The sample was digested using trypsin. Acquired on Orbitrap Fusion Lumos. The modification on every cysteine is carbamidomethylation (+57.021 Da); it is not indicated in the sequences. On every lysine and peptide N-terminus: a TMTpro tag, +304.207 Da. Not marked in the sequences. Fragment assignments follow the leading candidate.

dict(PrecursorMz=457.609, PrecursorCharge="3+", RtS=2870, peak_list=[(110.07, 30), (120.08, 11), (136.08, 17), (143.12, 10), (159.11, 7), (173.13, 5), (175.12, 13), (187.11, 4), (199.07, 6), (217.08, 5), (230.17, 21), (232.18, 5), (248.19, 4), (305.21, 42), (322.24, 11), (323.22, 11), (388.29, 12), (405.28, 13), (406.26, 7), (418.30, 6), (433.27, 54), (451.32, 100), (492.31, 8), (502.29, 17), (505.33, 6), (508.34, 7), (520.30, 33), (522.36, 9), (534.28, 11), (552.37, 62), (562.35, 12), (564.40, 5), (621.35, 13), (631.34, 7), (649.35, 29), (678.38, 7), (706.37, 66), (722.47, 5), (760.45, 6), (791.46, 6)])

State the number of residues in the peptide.
7 residues.

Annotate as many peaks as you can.
mz,ion
451.32,y1 +K
552.37,y2 +T
722.47,y4 +GL
433.27,b1 +Q
520.30,b2 +S
649.35,b3 +E
706.37,b4 +G
502.29,b2-H2O
631.34,b3-H2O
405.28,a1
492.31,a2
621.35,a3
678.38,a4
199.07,SE-H2O internal
217.08,SE internal
305.21,tag ion

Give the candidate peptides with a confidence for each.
{"QSEGLTK": 0.99}